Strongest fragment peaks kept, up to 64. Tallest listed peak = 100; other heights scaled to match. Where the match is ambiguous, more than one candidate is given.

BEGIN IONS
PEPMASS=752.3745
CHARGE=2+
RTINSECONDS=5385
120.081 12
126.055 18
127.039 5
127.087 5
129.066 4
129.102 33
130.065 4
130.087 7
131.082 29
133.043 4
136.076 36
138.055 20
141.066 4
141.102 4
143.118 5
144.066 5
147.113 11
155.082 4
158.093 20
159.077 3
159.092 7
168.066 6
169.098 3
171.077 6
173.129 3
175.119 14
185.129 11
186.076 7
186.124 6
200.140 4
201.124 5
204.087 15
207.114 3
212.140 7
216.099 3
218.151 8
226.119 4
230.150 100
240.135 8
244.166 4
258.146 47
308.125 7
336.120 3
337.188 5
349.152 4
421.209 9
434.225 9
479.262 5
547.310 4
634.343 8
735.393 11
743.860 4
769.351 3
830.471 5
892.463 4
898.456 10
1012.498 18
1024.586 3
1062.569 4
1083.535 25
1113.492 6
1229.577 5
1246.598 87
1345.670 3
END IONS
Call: (cam)-TVYANYTSLSEAK
Certainty: 0.75
Lower-ranked matches: none
Observed mass: 1502.734 Da
Assigned peaks: y1 at 147.113, y2 at 218.151, y4 at 434.225, y5 at 547.310, y6 at 634.343, y7 at 735.393, y8 at 898.456, y9 at 1012.498, y10 at 1083.535, y11 at 1246.598, y12 at 1345.670, b1 at 159.077, b2 at 258.146, b3 at 421.209, b6 at 769.351, y1-H2O at 129.102, y1-NH3 at 130.087, y2-H2O at 200.140, y2-NH3 at 201.124, y11-NH3 at 1229.577, b2-H2O at 240.135, a1 at 131.082, a2 at 230.150, precursor-NH3²⁺ at 743.860, internal-YAN at 349.152, immonium Y at 136.076

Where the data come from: Sample species: Bombyx mori. Digested with trypsin. Spectra were acquired by HCD fragmentation; the instrument was Q Exactive HF.